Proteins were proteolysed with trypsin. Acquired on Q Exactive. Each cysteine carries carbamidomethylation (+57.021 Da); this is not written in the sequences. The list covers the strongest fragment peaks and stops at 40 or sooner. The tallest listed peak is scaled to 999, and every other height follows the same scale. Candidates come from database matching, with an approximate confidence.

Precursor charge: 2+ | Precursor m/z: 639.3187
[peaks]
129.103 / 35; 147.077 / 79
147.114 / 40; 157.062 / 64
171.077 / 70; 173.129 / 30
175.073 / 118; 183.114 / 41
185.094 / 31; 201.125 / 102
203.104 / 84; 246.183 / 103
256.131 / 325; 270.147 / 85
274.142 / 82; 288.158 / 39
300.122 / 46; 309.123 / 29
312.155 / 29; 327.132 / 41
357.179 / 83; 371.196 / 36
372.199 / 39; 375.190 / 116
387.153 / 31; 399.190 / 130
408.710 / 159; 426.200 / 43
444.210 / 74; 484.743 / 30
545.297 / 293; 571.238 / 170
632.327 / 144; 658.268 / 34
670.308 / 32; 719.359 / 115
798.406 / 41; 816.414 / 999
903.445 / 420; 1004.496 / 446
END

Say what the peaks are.
147.114: y1 +K
246.183: y2 +V
545.297: y5 +PSD
632.327: y6 +S
719.359: y7 +S
816.414: y8 +P
408.710: y8++
903.445: y9 +S
1004.496: y10 +T
175.073: b2 +SS
274.142: b3 +V
375.190: b4 +T
129.103: y1-H2O
798.406: y8-H2O
157.062: b2-H2O
256.131: b3-H2O
357.179: b4-H2O
444.210: b5-H2O
147.077: a2
173.129: int(VT-CO)
183.114: int(VT-H2O)
185.094: int(SP)
201.125: int(VT)
270.147: int(SVT-H2O)
288.158: int(SVT)
300.122: int(PSD)
387.153: int(SPSD)
399.190: int(PSDV)
571.238: int(PSSPSD)

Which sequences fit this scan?
* SSVTSPSSPSDVK, 99%

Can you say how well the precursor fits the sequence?
The error is +6.4 ppm relative to the theoretical m/z of 639.3146.

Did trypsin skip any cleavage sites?
No site was missed.